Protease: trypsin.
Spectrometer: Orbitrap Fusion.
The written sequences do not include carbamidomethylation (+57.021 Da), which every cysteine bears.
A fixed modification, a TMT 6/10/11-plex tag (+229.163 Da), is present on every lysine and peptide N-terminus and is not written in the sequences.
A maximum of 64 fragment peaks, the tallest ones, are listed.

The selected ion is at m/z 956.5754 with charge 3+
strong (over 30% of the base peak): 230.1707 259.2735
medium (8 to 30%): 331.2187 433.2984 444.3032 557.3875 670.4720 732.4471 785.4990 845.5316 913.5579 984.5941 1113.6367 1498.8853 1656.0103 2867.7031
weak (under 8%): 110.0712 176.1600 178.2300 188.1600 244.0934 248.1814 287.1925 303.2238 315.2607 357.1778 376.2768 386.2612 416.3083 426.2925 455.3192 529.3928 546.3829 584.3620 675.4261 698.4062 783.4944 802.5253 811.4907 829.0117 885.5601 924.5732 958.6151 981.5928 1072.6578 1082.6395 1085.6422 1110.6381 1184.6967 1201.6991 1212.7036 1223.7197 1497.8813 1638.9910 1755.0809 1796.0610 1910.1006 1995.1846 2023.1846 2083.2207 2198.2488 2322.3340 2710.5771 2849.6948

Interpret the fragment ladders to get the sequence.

Precursor record: m/z 956.5754 | charge 3+ | neutral mass 2866.704 Da.

y series, reading in from the C-terminus, initial value water plus a proton (19.018):
y1 376.2768: +357.2590 = K(+229.16)
y2 433.2984: +57.0216 = G
y3 546.3829: +113.0845 = L/I
y4 675.4261: +129.0432 = E
y5 732.4471: +57.0210 = G
y6 845.5316: +113.0845 = L/I
y7 958.6151: +113.0835 = L/I
y8 1072.6578: +114.0427 = N
y9 1201.6991: +129.0413 = E
y11 1656.0103: +454.3112 = a gap that may be K(+229.16) + P (this step gives no order)
y12 1755.0809: +99.0706 = V
y(n) 2083.2207: +328.1398 = an unread stretch
y(n) 2198.2488: +115.0281 = D
Spacing between the final y ion and MH+: 669.46 = an unread stretch

b series, reading in from the N-terminus, initial value a proton (1.007):
b1 331.2187: +330.2114 = T with the terminal +229.16
b2 444.3032: +113.0845 = L/I
b3 557.3875: +113.0843 = L/I
b4 670.4720: +113.0845 = L/I
b5 785.4990: +115.0270 = D
b6 913.5579: +128.0589 = Q
b7 984.5941: +71.0362 = A
b8 1113.6367: +129.0426 = E
b9 1212.7036: +99.0669 = V
b(n) 1796.0610: +583.3574 = an unread stretch
b(n) 1910.1006: +114.0396 = N
b(n) 2023.1846: +113.0840 = L/I
b(n) 2322.3340: +299.1494 = a gap that may be L/I + W (this step gives no order)
From the final b ion to the full peptide (MH+, water subtracted): 527.37 = an unread stretch

These singly charged ions give only part of the sequence: TLLLDQAEV<454.3112>ENLLGELGK. Mass does not tell L from I, so L stands for either.

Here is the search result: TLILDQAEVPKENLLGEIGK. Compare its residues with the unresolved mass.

PK(+229.16) accounts for the 454.3112 gap (calc. 454.311).
Its calculated mass is 2866.699 Da, and the precursor gives 2866.704.

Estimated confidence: high, 99%
Annotated peaks:
ion	m/z
intact tag	230.17
b5	785.50
b2	444.30
y11	1656.01
b3	557.39
b8	1113.64
p	2867.70
b1	331.22
y5	732.45
y2	433.30
b4	670.47
b6	913.56
b7	984.59
y6	845.53
b9	1212.70
y3	546.38
y1	376.28
a2	416.31
internal PKEN	698.41
b13	1910.10
y8	1072.66
a3	529.39
a1	303.22
y12	1755.08
internal PKENLL	924.57
b14	2023.18
internal PKENL	811.49
y9	1201.70
y7	958.62
b17	2322.33
b12	1796.06
y15	2083.22
y16	2198.25
y4	675.43
a14	1995.18
internal DQ	244.09
y11-NH3	1638.99
b2-H2O	426.29
a8	1085.64
a6	885.56
internal LDQ	357.18
internal PKE	584.36
internal PK	455.32